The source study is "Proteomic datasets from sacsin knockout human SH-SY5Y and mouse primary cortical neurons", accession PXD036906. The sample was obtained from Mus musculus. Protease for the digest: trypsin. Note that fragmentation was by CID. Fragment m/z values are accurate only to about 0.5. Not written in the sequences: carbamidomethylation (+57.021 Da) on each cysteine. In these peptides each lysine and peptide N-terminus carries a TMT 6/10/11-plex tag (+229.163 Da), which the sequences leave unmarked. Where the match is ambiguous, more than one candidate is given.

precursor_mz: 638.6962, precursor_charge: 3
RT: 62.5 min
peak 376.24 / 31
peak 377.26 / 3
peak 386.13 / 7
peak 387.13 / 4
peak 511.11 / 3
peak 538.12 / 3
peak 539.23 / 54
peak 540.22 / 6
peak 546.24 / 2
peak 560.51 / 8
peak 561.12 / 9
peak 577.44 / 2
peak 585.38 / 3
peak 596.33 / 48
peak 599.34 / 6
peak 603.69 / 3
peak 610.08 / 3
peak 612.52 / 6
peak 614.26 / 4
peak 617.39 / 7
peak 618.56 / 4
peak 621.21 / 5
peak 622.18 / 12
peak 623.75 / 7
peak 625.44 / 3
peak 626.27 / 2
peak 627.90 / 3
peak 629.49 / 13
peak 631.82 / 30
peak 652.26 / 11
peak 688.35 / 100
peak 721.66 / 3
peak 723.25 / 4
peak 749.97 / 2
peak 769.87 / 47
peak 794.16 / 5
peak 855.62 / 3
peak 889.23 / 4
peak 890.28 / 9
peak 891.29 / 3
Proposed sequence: STTQNPYVAALYK
Match confidence: 99%
Monoisotopic mass: 1913.0664 Da; Bonds covered: 6 of 12; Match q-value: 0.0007; Taxon: Mus musculus; Measured neutral mass: 1913.067 Da
Annotated peaks:
376.24	y1
377.26	y1 M+1
539.23	y2
540.22	y2 M+1
561.12	b8 2+
577.44	y8 2+
596.33	b9 2+
631.82	b10 2+
652.26	y3
688.35	b11 2+
723.25	y4
769.87	b12 2+